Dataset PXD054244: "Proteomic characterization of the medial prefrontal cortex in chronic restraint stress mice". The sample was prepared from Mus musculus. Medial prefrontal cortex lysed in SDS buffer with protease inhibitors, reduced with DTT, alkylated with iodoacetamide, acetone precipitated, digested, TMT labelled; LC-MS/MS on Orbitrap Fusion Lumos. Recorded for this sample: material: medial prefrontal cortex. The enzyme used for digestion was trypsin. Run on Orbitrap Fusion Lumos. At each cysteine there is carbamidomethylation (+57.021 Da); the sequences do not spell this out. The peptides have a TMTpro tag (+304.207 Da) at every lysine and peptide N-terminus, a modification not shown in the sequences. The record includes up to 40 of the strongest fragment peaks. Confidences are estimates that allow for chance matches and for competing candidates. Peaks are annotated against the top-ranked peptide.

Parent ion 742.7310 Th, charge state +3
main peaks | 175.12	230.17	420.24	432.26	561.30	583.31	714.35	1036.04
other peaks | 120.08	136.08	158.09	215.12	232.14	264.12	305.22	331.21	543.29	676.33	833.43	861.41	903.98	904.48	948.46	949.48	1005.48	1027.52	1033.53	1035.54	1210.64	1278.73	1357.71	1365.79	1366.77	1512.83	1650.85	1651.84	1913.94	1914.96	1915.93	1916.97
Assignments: imm. F at 120.08, imm. Y at 136.08, y1-17 at 158.09, y1 at 175.12, y2-17 at 215.12, y2 at 232.14, intact tag at 305.22, y3 at 331.21, b1 at 420.24, y4 at 432.26, y5-18 at 543.29, y5 at 561.30, b2 at 583.31, y6 at 676.33, b3 at 714.35, b9(2+) at 833.43, b4 at 861.41, y13(2+) at 903.98, y13(2+) iso1 at 904.48, b5 at 948.46, b6 at 1005.48, y9 at 1278.73, y10 at 1365.79, y11 at 1512.83
Peptide call: DYMFSGLKDETVGR
Match confidence: confident, 99%
Mods: only the fixed ones
Calculated mass: 2225.1647 Da
Matched intensity: 63%
Bonds covered: 12 of 13
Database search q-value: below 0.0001
Source protein: Protein XRP2 (Rp2, Q9EPK2)
Species: Mus musculus
Precursor neutral mass: 2225.171 Da